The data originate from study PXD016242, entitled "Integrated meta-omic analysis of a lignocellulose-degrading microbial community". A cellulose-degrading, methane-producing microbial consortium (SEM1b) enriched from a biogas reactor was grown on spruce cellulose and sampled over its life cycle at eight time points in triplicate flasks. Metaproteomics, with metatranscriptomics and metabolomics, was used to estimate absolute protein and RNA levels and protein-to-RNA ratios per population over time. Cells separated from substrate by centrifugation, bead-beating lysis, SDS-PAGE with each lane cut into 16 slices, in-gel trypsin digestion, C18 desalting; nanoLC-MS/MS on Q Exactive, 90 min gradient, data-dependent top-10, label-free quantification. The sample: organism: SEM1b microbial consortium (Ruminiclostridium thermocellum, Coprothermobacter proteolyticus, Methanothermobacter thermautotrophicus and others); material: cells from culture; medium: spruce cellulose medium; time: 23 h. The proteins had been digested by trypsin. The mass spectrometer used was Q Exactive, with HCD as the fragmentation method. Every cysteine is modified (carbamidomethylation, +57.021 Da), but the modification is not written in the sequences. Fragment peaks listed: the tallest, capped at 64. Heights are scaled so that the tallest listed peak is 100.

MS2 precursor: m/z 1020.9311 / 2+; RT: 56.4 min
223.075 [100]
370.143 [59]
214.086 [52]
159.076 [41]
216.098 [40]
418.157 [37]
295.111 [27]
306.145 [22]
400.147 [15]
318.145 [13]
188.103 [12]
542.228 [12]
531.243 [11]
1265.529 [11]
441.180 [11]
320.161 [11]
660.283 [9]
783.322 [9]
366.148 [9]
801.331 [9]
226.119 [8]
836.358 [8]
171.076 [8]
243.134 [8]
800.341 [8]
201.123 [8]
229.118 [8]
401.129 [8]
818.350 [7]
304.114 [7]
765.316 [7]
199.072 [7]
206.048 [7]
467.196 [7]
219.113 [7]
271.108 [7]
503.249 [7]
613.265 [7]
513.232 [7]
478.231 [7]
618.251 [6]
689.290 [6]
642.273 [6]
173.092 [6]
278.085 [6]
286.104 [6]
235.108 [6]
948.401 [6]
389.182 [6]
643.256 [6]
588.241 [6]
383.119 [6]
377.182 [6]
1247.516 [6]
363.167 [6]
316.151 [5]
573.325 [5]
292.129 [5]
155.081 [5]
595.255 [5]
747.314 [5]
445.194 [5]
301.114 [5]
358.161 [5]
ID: NTSDIESAFGDGAYATAFM[+15.9949]G (confidence 99%)
Molecular formula: C87H125N21O34S
Monoisotopic mass: 2039.8419 Da
Error: +2.8 ppm
Share of listed intensity explained: 80%
Cleavages seen: 12 of 19
Protein match: Extracellular solute-binding protein family 1 (Cthe_1020, A3DE73)
Location: 275-294
Species: Acetivibrio thermocellus
Residues whose order the peaks leave open: N1-T2, S3-D4, F9-A13, M19-G20
Matched peaks:
- AT-18 internal, 155.081
- y2-64, 159.076
- AT internal, 173.092
- a2, 188.103
- b2-17, 199.072
- DI-28 internal, 201.123
- b2, 216.098
- AF internal, 219.113
- y2, 223.075
- DI internal, 229.118
- AY internal, 235.108
- IE internal, 243.134
- b3-17, 286.104
- GAY internal, 292.129
- FM[+15.9949] internal, 295.111
- GDGA internal, 301.114
- TSD internal, 304.114
- y3-64, 306.145
- SDI internal, 316.151
- TAF internal, 320.161
- DIE internal, 358.161
- SAFG internal, 363.167
- AFM[+15.9949] internal, 366.148
- y3, 370.143
- y4-64, 377.182
- b4-18, 400.147
- b4-17, 401.129
- b4, 418.157
- y4, 441.180
- SDIE internal, 445.194
- TAFM[+15.9949] internal, 467.196
- y5-64, 478.231
- a5, 503.249
- b5-18, 513.232
- b5, 531.243
- y5, 542.228
- y6-18, 595.255
- y6, 613.265
- b6-18, 642.273
- b6-17, 643.256
- b6, 660.283
- b7, 747.314
- b8-18, 800.341
- b8-17, 801.331
- b8, 818.350
- b9-17, 948.401
- b13-18, 1247.516
- b13, 1265.529